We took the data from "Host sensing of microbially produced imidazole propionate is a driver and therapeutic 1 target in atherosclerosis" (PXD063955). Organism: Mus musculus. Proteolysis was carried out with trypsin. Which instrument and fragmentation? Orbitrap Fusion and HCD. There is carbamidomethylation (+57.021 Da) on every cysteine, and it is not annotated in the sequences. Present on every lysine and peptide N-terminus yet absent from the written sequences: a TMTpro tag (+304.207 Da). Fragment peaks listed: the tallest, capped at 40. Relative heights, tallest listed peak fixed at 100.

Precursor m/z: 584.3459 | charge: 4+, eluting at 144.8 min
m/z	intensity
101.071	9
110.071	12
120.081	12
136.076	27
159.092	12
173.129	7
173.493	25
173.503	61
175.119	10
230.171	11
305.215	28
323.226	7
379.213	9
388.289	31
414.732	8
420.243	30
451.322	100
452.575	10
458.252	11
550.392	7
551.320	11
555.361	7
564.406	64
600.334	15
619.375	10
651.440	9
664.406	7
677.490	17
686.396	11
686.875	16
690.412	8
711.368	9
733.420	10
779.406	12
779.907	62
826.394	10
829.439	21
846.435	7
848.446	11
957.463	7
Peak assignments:
451.322 y1
564.406 y2
677.490 y3
420.243 b1
711.368 b3
826.394 b4
686.875 b6^2
779.907 b8^2
829.439 b9^2
619.375 KAD internal
733.420 DNKA internal
101.071 imm Q
136.076 imm Y
305.215 tag ion
Putative IDs:
- DYQDNKADVILK | 99%
Modifications: only the fixed ones
Calculated mass: 2333.3412 Da
Share of listed intensity explained: 55%
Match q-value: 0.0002
Neutral mass: 2333.354 Da